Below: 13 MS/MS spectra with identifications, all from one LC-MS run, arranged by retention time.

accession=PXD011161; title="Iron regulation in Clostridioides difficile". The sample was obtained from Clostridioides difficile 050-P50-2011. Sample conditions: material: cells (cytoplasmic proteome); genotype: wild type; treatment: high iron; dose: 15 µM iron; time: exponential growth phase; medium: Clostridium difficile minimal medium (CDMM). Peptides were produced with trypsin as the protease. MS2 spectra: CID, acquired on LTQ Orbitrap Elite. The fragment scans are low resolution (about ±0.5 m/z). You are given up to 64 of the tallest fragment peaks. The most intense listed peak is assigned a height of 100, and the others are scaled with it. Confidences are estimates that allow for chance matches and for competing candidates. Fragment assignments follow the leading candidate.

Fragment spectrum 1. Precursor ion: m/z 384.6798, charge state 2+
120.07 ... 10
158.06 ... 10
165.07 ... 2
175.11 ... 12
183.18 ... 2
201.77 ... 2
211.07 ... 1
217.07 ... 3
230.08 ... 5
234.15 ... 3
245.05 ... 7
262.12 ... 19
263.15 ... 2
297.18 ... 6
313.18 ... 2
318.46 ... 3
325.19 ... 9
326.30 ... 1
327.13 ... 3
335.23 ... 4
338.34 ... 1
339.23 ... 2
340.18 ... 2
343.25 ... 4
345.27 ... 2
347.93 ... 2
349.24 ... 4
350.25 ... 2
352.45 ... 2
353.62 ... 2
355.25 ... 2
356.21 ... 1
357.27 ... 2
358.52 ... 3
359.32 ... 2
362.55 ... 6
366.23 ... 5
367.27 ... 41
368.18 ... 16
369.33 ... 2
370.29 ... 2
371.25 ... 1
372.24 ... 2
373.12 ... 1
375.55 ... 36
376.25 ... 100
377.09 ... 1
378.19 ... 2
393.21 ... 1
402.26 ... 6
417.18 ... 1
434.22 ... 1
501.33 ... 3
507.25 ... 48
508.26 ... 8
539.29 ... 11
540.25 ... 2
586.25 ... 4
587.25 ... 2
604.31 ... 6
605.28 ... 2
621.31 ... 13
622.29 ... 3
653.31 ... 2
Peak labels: 335.23 y3; 507.25 y5; 621.31 y6; 262.12 b2; 245.05 b2-NH3; 375.55 precursor-H2O^2+; 508.26 y5 13C
Proposed sequence: FNGDTSK, 95%
Mods: none
Formula: C32H49N9O13
Theoretical neutral mass: 767.3450 Da
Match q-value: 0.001

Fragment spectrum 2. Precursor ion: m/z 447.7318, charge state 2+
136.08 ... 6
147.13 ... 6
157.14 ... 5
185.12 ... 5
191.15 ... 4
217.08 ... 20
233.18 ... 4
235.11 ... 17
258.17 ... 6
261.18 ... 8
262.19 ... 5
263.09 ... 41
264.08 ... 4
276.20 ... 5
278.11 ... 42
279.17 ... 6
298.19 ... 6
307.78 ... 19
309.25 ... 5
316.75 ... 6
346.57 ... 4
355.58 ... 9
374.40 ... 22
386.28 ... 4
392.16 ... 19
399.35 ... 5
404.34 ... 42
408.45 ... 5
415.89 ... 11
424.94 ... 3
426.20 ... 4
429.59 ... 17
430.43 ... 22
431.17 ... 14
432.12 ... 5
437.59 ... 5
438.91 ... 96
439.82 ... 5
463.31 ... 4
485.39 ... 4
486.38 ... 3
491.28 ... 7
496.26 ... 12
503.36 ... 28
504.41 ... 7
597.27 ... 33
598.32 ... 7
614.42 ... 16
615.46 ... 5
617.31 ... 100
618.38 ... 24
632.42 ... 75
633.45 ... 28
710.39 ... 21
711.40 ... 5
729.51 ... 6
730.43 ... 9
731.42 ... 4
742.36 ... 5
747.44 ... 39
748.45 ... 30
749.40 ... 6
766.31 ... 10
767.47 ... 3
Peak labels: 147.13 y1; 276.20 y2; 404.34 y3; 503.36 y4; 632.42 y5; 316.75 y5^2+; 747.44 y6; 374.40 y6^2+; 263.09 b2; 392.16 b3; 491.28 b4; 258.17 y2-H2O; 386.28 y3-H2O; 485.39 y4-H2O; 614.42 y5-H2O; 307.78 y5-H2O^2+; 729.51 y6-H2O; 235.11 a2; 463.31 a4; 730.43 b6-H2O or y6-NH3; 438.91 precursor-H2O^2+; 504.41 y4 13C; 633.45 y5 13C
Proposed sequence: FDEVKEK, 99%
Mods: none
Formula: C40H63N9O14
Theoretical neutral mass: 893.4494 Da
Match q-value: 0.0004

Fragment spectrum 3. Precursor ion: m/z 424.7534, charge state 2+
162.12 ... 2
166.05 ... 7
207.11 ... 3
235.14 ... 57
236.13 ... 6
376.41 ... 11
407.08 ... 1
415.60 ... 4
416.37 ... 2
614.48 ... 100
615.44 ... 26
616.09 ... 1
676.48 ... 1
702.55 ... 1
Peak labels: 614.48 y6; 376.41 y7^2+; 235.14 b2; 702.55 b7; 207.11 a2; 615.44 y6 13C
Proposed sequence: PHPVTIGK, 90%
Mods: none
Formula: C39H65N11O10
Theoretical neutral mass: 847.4916 Da
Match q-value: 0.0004

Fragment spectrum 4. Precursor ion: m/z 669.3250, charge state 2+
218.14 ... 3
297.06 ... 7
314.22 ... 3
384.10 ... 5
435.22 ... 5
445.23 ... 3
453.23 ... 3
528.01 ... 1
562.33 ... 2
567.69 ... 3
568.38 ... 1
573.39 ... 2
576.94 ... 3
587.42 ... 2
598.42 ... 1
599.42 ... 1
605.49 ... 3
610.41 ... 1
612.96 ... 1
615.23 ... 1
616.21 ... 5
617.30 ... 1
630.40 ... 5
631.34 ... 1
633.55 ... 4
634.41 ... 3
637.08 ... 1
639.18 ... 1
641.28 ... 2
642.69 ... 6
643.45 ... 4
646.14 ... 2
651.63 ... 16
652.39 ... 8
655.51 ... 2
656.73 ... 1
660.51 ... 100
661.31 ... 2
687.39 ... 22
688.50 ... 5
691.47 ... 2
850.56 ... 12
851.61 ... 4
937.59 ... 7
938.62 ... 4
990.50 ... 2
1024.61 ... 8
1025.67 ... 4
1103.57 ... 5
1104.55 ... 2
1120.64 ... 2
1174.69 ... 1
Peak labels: 218.14 y2; 445.23 y4; 573.39 y5; 630.40 y6; 687.39 y7; 850.56 y8; 937.59 y9; 1024.61 y10; 576.94 y11^2+; 605.49 y12^2+; 651.63 b6; 1120.64 b11; 297.06 b3-NH3; 384.10 b4-NH3; 691.47 b7-NH3; 1103.57 b11-NH3; 660.51 precursor-H2O^2+; 631.34 y6 13C; 688.50 y7 13C; 851.61 y8 13C; 938.62 y9 13C; 1025.67 y10 13C; 1104.55 b11-NH3 13C
Proposed sequence: QGQSSYGGQNIAK, 99%
Mods: none
Formula: C55H88N18O21
Theoretical neutral mass: 1336.6371 Da
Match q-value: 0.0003

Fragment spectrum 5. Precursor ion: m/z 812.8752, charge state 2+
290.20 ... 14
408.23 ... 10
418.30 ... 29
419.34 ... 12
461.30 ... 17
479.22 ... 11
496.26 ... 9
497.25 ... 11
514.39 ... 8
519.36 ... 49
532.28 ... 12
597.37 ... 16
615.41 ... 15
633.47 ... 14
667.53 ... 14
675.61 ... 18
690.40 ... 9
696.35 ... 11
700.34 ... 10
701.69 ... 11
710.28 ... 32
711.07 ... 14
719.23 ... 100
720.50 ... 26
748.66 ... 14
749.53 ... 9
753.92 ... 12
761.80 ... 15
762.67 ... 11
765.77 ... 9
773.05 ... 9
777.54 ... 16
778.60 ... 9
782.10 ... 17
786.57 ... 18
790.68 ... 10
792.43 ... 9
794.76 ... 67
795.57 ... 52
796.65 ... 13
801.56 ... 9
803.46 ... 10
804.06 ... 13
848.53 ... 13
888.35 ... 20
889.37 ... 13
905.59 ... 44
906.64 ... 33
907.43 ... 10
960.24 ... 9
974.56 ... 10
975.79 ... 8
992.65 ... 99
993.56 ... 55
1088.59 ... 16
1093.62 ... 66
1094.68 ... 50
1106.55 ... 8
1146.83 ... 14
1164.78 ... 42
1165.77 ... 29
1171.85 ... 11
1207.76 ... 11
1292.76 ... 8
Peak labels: 290.20 y2; 418.30 y4; 519.36 y5; 848.53 y8; 905.59 y9; 992.65 y10; 1093.62 y11; 1164.78 y12; 1292.76 y13; 675.61 y14^2+; 719.23 y15^2+; 461.30 b5; 532.28 b6; 633.47 b7; 720.50 b8; 777.54 b9; 1106.55 b12; 1207.76 b13; 974.56 y10-H2O; 514.39 b6-H2O; 1088.59 b12-H2O; 615.41 b7-H2O or y6-NH3; 804.06 precursor-H2O^2+; 778.60 b9 13C; 1094.68 y11 13C; 1165.77 y12 13C
Proposed sequence: TSSGQATSGESLTGADR, 99%
Mods: none
Formula: C62H105N21O30
Theoretical neutral mass: 1623.7336 Da
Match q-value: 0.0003

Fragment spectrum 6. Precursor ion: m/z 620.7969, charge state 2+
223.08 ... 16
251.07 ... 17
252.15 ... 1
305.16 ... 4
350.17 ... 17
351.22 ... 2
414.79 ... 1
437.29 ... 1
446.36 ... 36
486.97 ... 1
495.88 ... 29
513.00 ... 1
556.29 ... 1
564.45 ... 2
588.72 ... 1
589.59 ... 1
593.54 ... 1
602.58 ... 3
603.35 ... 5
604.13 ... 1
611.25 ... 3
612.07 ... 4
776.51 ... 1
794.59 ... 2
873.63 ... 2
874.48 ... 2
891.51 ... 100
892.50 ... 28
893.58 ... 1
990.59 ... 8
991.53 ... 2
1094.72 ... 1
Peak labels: 891.51 y8; 446.36 y8^2+; 990.59 y9; 495.88 y9^2+; 251.07 b2; 350.17 b3; 223.08 a2; 612.07 precursor-H2O^2+; 351.22 b3 13C; 892.50 y8 13C; 991.53 y9 13C
Proposed sequence: SYVPTEVM(ox)GNK, 99%
Mods: oxidation on M8
Formula: C53H85N13O19S
Theoretical neutral mass: 1239.5805 Da
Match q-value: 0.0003

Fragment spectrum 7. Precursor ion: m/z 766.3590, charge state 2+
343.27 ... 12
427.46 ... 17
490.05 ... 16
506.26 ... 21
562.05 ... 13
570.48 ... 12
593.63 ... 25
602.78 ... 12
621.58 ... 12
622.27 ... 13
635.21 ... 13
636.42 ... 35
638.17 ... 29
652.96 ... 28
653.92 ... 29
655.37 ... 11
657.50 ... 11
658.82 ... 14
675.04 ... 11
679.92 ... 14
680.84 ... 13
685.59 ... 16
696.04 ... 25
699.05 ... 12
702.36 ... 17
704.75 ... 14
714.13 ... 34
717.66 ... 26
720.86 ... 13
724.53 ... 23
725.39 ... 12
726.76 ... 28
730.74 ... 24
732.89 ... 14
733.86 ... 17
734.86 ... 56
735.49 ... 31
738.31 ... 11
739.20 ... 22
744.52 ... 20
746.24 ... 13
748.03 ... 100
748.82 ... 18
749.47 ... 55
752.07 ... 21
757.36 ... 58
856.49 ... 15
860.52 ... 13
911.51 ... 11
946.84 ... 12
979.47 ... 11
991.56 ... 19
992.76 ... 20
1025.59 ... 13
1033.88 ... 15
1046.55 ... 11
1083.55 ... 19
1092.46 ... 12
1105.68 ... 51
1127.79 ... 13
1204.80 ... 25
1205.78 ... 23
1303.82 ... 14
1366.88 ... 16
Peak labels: 991.56 y8; 1105.68 y9; 1204.80 y10; 1303.82 y11; 427.46 b4; 1127.79 b10; 744.52 y6-NH3; 757.36 precursor-H2O^2+; 1205.78 y10 13C
Proposed sequence: VEVVNDDNEIEEK, 90%
Mods: none
Formula: C63H102N16O28
Theoretical neutral mass: 1530.7049 Da
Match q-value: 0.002

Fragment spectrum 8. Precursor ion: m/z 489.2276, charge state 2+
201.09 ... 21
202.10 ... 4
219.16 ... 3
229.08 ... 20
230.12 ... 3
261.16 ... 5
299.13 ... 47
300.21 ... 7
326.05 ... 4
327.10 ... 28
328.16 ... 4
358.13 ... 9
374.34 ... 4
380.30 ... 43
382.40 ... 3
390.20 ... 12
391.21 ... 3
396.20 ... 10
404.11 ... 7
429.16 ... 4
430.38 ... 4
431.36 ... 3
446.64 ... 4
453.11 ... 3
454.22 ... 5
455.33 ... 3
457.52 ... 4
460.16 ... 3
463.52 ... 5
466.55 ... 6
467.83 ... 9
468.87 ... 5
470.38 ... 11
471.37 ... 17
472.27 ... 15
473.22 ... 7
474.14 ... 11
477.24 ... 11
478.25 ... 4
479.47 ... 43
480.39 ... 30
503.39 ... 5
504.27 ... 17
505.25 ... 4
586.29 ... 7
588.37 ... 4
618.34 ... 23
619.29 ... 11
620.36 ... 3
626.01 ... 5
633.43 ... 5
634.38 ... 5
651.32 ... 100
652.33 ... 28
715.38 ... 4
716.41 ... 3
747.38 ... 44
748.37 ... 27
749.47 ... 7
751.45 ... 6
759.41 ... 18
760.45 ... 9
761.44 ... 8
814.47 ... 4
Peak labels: 390.20 y3; 504.27 y4; 651.32 y5; 327.10 b2; 474.14 b3; 588.37 b4; 634.38 y5-NH3; 299.13 a2; 391.21 y3 13C; 505.25 y4 13C; 652.33 y5 13C
Proposed sequence: YYFNTNR, 90%
Mods: none
Formula: C45H60N12O13
Theoretical neutral mass: 976.4403 Da
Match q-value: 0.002

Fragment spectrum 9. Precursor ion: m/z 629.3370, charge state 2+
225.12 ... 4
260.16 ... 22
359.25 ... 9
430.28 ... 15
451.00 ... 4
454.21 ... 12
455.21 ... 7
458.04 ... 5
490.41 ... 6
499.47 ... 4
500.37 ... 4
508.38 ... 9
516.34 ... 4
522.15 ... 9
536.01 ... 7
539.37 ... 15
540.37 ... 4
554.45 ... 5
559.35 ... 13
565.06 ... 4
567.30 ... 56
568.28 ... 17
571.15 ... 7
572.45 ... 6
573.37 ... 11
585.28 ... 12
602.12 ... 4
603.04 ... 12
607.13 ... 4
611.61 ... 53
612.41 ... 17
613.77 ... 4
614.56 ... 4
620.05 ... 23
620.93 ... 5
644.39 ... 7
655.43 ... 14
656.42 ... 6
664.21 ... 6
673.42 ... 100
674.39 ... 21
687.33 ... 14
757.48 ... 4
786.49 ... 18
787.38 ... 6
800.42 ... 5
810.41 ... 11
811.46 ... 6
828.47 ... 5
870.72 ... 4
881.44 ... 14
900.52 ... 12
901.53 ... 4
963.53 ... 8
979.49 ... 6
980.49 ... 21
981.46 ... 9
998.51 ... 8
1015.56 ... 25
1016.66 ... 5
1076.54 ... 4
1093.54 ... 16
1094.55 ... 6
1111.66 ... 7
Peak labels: 260.16 y2; 359.25 y3; 430.28 y4; 559.35 y5; 673.42 y6; 786.49 y7; 900.52 y8; 1015.56 y9; 508.38 y9^2+; 585.28 b5; 828.47 b7; 998.51 b9; 655.43 y6-H2O; 225.12 b2-H2O; 454.21 b4-H2O; 567.30 b5-H2O; 810.41 b7-H2O; 881.44 b8-H2O; 980.49 b9-H2O; 1093.54 b10-H2O; 800.42 a7; 674.39 y6 13C; 787.38 y7 13C; 901.53 y8 13C; 1016.66 y9 13C
Proposed sequence: ELDNINEAVIK, 99%
Mods: none
Formula: C54H92N14O20
Theoretical neutral mass: 1256.6612 Da
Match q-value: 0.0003

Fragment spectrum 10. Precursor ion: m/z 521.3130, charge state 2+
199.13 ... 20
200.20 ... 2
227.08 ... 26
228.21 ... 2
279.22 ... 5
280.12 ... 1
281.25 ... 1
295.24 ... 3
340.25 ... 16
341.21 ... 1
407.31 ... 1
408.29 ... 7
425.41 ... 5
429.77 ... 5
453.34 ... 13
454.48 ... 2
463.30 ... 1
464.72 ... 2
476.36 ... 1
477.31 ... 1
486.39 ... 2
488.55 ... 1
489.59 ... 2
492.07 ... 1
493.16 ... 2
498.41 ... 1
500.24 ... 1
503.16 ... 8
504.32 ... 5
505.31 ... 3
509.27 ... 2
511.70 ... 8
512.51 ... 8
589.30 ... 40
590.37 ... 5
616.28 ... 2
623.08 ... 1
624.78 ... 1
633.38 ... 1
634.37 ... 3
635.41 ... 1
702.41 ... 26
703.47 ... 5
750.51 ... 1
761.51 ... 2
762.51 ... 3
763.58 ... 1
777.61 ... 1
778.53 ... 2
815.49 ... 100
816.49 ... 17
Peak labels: 589.30 y5; 295.24 y5^2+; 702.41 y6; 815.49 y7; 408.29 y7^2+; 464.72 y8^2+; 227.08 b2; 340.25 b3; 453.34 b4; 199.13 a2; 425.41 a4; 512.51 precursor-H2O^2+; 454.48 b4 13C; 590.37 y5 13C; 703.47 y6 13C; 816.49 y7 13C
Proposed sequence: LIIIPSEEK, 98%
Mods: none
Formula: C48H84N10O15
Theoretical neutral mass: 1040.6118 Da
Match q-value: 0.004

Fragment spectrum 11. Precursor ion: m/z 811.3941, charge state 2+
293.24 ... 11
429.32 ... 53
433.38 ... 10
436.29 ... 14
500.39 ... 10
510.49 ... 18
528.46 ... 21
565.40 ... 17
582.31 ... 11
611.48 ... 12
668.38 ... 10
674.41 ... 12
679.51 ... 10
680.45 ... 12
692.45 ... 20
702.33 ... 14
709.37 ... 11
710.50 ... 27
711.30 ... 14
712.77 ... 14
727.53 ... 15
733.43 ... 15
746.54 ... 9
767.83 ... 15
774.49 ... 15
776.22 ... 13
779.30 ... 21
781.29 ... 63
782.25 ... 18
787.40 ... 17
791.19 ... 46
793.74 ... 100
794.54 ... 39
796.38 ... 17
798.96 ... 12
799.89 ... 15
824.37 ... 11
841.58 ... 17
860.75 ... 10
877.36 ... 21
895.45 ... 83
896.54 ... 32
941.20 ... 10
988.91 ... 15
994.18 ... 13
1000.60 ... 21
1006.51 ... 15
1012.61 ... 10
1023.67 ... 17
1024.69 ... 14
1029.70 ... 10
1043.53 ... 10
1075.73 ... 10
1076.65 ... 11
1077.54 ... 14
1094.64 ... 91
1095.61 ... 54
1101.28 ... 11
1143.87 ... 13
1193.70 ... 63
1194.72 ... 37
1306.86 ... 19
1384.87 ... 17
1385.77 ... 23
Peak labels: 436.29 y4; 781.29 y7; 895.45 y8; 1023.67 y9; 1094.64 y10; 1193.70 y11; 1306.86 y12; 429.32 b4; 528.46 b5; 727.53 b7; 841.58 b8; 1006.51 y9-NH3; 1076.65 y10-H2O; 510.49 b5-H2O; 582.31 b6-NH3; 709.37 b7-H2O; 710.50 b7-NH3; 500.39 a5; 782.25 y7 13C; 896.54 y8 13C; 1024.69 y9 13C; 1095.61 y10 13C; 1194.72 y11 13C
Proposed sequence: NSNIVAQNPFTSDSK, 99%
Mods: none
Formula: C68H108N20O26
Theoretical neutral mass: 1620.7744 Da
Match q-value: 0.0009

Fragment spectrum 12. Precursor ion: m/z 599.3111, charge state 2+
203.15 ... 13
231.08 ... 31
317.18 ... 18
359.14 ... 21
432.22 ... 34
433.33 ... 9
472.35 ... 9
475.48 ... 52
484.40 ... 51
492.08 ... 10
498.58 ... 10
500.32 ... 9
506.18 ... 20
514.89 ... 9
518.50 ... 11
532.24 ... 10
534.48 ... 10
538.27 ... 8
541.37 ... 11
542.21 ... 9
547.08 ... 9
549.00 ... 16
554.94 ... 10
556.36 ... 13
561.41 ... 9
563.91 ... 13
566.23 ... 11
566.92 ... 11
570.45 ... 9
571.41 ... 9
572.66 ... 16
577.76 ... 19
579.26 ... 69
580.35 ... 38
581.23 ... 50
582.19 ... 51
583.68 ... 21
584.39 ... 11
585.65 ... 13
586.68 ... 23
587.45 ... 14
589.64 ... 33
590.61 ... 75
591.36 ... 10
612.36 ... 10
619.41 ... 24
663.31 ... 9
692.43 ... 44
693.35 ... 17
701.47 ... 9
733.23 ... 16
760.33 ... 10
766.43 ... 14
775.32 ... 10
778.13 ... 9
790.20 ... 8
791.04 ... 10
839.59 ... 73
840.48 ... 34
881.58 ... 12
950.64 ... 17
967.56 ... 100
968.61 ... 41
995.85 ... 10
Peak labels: 317.18 y3; 432.22 y4; 579.26 y5; 692.43 y6; 839.59 y7; 967.56 y8; 484.40 y8^2+; 549.00 y9^2+; 231.08 b2; 359.14 b3; 506.18 b4; 619.41 b5; 766.43 b6; 203.15 a2; 590.61 precursor-H2O^2+; 433.33 y4 13C; 693.35 y6 13C; 840.48 y7 13C; 968.61 y8 13C
Proposed sequence: TEQFLFDLGK, 99%
Mods: none
Formula: C56H84N12O17
Theoretical neutral mass: 1196.6077 Da
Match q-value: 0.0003

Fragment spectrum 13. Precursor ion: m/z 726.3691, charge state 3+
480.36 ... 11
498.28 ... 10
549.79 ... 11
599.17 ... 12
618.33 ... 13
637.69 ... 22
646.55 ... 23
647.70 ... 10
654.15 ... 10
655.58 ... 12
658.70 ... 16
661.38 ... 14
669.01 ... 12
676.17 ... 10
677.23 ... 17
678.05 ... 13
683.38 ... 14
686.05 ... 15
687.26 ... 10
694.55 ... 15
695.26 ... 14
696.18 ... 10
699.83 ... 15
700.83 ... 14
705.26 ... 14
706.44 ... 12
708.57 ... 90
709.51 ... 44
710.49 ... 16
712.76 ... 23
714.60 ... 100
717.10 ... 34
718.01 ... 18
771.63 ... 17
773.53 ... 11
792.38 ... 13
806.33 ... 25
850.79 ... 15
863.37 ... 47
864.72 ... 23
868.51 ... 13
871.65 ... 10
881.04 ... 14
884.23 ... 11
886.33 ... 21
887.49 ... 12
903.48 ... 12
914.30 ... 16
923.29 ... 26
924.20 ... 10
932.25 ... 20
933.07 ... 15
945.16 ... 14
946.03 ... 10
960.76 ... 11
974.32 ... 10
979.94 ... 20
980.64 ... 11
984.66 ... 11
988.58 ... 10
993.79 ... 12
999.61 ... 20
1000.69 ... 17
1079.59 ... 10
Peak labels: 618.33 y5; 806.33 y7; 863.37 y8; 1079.59 y10; 646.55 y12^2+; 932.25 y17^2+; 988.58 y18^2+; 886.33 b8; 999.61 b9; 549.79 b10^2+; 887.49 b8 13C
Proposed sequence: NSIESELIIVDTGSTDNTIR, 90%
Mods: none
Formula: C90H153N25O37
Theoretical neutral mass: 2176.0859 Da
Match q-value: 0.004